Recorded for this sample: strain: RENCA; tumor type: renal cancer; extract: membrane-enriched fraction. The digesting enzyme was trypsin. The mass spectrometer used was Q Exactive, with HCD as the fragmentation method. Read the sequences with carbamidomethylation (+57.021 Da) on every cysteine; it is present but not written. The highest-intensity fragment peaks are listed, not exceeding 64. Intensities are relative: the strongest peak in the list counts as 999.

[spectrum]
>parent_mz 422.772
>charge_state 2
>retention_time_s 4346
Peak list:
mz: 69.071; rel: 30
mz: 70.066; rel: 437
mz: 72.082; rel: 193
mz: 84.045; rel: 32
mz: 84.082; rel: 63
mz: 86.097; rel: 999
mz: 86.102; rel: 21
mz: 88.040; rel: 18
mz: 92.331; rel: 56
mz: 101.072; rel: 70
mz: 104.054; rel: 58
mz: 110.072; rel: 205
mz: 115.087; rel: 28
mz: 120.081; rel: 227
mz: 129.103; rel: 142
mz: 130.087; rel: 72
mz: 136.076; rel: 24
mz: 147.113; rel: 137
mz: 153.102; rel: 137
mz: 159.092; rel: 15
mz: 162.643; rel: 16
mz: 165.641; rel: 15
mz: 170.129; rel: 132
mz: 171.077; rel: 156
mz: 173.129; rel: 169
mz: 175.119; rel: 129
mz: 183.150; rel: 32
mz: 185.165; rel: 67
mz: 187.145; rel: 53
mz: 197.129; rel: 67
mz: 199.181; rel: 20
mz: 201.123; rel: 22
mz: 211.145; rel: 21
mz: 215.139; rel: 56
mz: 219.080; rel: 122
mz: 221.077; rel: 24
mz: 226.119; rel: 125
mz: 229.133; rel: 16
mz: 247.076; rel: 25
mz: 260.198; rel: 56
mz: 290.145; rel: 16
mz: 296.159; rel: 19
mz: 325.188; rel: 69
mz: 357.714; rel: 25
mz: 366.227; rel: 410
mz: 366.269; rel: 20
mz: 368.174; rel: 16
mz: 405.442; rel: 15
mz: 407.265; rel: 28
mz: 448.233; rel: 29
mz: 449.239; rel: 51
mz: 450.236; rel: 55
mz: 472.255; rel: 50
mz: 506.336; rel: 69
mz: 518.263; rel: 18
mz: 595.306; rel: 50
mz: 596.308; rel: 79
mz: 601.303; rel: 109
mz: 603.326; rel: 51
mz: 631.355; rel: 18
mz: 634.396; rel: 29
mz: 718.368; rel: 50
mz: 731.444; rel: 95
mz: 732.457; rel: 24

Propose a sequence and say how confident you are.
IPQVFLK (confidence 99%)

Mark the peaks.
[(70.07, "imm. P"), (72.08, "imm. V"), (84.05, "imm. Q-NH3"), (84.08, "imm. K-NH3"), (86.10, "imm. L/I"), (101.07, "imm. Q"), (120.08, "imm. F"), (129.10, "y1-H2O"), (130.09, "y1-NH3"), (147.11, "y1"), (183.15, "a2"), (211.15, "b2"), (226.12, "int. PQ"), (260.20, "y2"), (325.19, "int. PQV"), (357.71, "y6-NH3(2+)"), (366.23, "y6(2+)"), (407.27, "y3"), (472.26, "int. PQVF"), (506.34, "y4"), (634.40, "y5"), (731.44, "y6")]

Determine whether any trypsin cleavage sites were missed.
None.

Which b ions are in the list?
b2.